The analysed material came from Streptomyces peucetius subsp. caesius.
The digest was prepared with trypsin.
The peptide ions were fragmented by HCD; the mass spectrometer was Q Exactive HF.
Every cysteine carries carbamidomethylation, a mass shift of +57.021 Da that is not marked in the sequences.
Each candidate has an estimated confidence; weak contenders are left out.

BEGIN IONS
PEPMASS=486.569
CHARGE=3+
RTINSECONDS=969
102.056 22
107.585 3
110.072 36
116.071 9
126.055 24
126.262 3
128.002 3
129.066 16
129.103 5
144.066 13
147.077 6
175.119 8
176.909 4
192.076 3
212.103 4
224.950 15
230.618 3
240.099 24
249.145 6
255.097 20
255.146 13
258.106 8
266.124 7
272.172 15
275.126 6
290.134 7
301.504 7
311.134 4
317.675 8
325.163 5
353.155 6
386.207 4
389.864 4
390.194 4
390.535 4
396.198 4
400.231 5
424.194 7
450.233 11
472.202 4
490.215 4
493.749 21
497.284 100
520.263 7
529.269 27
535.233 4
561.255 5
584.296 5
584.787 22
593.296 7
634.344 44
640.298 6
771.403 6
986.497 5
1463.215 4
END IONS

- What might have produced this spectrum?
  [+42.0106]-TEQASGAHHPQPR
Match probability: 0.99

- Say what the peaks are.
  y4 497.284; y5 634.344; immonium H 110.072; y10++ 529.269; y11-NH3++ 584.787; immonium E 102.056; y9++ 493.749; b2-H2O 255.097; int(GA) 129.066; y2 272.172; y2-NH3 255.146; b1 144.066; y8++ 450.233; a1 116.071; y1 175.119; y5++ 317.675; y11++ 593.296; int(GAH) 266.124; y10-H2O++ 520.263; int(SGAH) 353.155; y4++ 249.145; y6 771.403; int(HH) 275.126; y9 986.497; y11-H2O++ 584.296; y3 400.231; y6++ 386.207; b4 472.202

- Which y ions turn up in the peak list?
  y1, y2, y3, y4, y5, y6, y8, y9, y10 and y11.

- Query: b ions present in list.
  b1 and b4.

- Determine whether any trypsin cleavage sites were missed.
  Count: 0.